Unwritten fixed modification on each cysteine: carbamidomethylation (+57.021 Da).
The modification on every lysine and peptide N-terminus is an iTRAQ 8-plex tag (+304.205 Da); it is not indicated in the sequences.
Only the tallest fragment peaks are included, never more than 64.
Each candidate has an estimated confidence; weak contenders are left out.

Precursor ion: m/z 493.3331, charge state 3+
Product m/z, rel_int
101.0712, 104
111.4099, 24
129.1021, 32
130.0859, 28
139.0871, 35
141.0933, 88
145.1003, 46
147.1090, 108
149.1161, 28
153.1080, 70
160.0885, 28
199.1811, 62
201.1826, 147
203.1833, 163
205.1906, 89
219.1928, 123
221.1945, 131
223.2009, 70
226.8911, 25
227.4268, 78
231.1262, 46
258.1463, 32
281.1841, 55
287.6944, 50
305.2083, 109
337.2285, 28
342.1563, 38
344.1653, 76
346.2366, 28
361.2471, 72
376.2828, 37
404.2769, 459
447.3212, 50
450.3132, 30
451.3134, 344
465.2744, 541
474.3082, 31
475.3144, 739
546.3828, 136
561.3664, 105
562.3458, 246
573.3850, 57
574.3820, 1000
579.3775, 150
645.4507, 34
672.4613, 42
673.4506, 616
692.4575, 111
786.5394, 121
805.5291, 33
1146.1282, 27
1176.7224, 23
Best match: VAVVLIQK
Reliability: very high, 99%
Modified residues: only the fixed ones | Elemental formula: C55[13C]14H124N16[15N]2O16 | Theoretical neutral mass: 1476.9853 Da | Share of listed intensity explained: 62% | Residues whose order the peaks leave open: none
Labelled peaks:
* 101.0712 = imm. Q
* 305.2083 = tag ion
* 376.2828 = a1
* 404.2769 = b1
* 447.3212 = a2
* 451.3134 = y1
* 475.3144 = b2
* 546.3828 = a3
* 562.3458 = y2-NH3
* 574.3820 = b3
* 579.3775 = y2
* 645.4507 = a4
* 673.4506 = b4
* 692.4575 = y3
* 786.5394 = b5
* 805.5291 = y4

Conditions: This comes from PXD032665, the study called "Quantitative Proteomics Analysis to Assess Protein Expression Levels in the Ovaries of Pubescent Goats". Sample origin: Capra hircus. Cleavage enzyme: trypsin. Mass spectrometer used: Q Exactive HF.